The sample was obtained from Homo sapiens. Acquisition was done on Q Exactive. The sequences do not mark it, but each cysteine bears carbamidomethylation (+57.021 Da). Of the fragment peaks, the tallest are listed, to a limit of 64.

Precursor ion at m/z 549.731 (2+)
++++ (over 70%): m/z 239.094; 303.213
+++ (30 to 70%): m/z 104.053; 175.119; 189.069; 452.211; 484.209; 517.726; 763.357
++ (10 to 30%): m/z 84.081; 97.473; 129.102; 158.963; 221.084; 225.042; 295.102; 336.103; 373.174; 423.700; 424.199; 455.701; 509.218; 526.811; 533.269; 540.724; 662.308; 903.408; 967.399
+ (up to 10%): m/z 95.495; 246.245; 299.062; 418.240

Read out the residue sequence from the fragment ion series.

The neutral mass calculated from the precursor m/z 549.731 and charge 2+ is 1097.447 Da.

y series, C-terminal residue first, counted from water plus a proton (19.018):
y1 175.119: +156.101 = R
y2 303.213: +128.094 = K
y3 418.240: +115.027 = D
y4 533.269: +115.029 = D
y5 662.308: +129.039 = E
y6 763.357: +101.049 = T
y8 967.399: +204.042 = a gap (could be G + M(+15.99), in either order)
Last y -> MH+ (whole peptide): 131.06 = M

Starting from a proton (1.007), the b series reads from the N-terminus:
b2 189.069: +188.062 = a gap (could be G + M, or S + T, in either order)
b3 336.103: +147.034 = M(+15.99)

Given the precursor mass, the b ion at 189.069 and the y ion at 967.399 break bonds that are 57.01 apart: G

It matches MGM[Oxidation]TEDDKR, which is 1097.448 Da by calculation.

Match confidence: 99%
Interpreted peaks: 175.12 = y(1); 303.21 = y(2); 418.24 = y(3); 533.27 = y(4); 662.31 = y(5); 763.36 = y(6); 455.70 = y(7)(2+); 967.40 = y(8); 484.21 = y(8)(2+); 189.07 = b(2); 336.10 = b(3); 373.17 = y(6)-H2O(2+); 423.70 = y(7)-CH4SO(2+); 903.41 = y(8)-CH4SO; 452.21 = y(8)-CH4SO(2+); 517.73 = precursor-CH4SO(2+); 540.72 = precursor-H2O(2+); 84.08 = Imm-K-NH3; 104.05 = Imm-M